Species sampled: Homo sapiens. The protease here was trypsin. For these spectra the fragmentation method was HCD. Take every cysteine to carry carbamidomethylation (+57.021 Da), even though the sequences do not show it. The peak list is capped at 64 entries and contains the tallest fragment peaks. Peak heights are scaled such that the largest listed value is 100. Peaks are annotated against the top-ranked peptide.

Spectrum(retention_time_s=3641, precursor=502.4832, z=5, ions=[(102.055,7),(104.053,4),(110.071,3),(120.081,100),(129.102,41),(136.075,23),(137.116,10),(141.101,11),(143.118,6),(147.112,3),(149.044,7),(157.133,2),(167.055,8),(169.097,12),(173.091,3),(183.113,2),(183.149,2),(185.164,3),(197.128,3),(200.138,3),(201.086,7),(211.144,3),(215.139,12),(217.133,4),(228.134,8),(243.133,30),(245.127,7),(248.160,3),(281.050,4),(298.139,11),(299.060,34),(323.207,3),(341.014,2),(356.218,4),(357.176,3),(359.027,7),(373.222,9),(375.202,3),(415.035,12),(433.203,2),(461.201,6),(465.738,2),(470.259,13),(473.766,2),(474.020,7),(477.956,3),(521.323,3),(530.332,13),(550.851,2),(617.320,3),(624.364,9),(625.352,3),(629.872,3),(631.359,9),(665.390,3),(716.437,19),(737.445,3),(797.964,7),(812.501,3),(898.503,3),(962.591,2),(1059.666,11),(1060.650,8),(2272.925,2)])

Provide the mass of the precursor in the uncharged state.
2507.380 Da. Working: subtract the proton mass 1.00728 from the m/z, then multiply by 5.

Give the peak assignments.
* 147.112 = y_1
* 248.160 = y_2
* 624.364 = y_5
* 737.445 = y_6
* 962.591 = y_8
* 1059.666 = y_9
* 530.332 = y_9++
* 716.437 = y_12++
* 477.956 = y_12+++
* 797.964 = y_13++
* 631.359 = y_16+++
* 243.133 = b_2
* 356.218 = b_3
* 470.259 = b_4
* 617.320 = b_5
* 129.102 = y_1-H2O
* 521.323 = y_9-H2O++
* 215.139 = a_2
* 141.101 = int(PA-CO)
* 169.097 = int(PA)
* 173.091 = int(AE-CO)
* 200.138 = int(IN-CO)
* 201.086 = int(AE)
* 217.133 = int(FP-CO)
* 228.134 = int(IN)
* 245.127 = int(FP)
* 298.139 = int(PAE)
* 323.207 = int(KPP)
* 357.176 = int(EIN)
* 373.222 = int(PFK)
* 375.202 = int(INF)
* 461.201 = int(PAEY)
* 102.055 = immonium E
* 120.081 = immonium F
* 136.075 = immonium Y

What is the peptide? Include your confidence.
IEINFPAEYPFKPPKITFKTK (high)

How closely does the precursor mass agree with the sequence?
The theoretical value, m/z 502.4838, yields a relative error of -1.3 ppm.

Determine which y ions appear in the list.
y1, y2, y5, y6, y8, y9, y12, y13 and y16.